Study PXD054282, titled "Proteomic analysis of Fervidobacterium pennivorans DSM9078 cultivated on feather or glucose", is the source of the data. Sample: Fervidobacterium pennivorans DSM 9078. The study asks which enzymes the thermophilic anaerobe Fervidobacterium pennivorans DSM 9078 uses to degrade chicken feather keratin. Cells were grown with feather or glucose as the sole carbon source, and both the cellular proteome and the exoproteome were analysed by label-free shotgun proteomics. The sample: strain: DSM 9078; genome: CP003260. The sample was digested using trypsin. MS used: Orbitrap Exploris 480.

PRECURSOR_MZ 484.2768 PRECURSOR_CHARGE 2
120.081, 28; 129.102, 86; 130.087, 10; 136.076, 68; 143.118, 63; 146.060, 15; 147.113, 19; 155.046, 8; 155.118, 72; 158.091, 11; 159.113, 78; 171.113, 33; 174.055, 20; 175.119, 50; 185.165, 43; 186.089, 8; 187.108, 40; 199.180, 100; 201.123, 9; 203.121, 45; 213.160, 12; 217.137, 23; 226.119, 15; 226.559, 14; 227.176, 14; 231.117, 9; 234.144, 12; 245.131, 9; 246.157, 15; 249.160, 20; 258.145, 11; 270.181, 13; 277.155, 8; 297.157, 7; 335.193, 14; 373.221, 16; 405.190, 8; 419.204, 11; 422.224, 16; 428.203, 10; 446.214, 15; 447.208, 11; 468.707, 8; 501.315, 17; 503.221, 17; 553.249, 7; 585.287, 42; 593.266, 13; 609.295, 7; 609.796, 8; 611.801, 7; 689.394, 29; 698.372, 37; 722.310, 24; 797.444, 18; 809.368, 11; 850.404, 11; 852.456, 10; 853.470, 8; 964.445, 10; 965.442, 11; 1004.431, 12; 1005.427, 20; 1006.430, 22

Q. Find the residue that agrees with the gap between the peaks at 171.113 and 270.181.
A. The two peaks differ by 99.068; this matches valine (V), residue mass 99.068.

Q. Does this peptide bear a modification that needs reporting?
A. No, there is none to report.

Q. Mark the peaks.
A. y1 +K 147.113, y2 +S 234.144, y3 +T 335.193, y4 +S 422.224, y5 +Y 585.287, y6 +I 698.372, y7 +V 797.444, b2 +GL 171.113, b3 +V 270.181, y1-H2O 129.102, y1-NH3 130.087, a2 143.118, imm Y 136.076

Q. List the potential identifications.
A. GLVIYSTSK
Confidence: 99%
Alternative assignments: -

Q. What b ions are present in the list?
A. b2 and b3.

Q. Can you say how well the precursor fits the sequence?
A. m/z (calc) = 484.2766; error = +0.5 ppm.

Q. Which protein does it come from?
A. Carbohydrate ABC transporter substrate-binding protein, CUT1 family (Ferpe_1718, H9UE31), residues 301 to 309.

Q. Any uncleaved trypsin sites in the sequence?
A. No site was missed.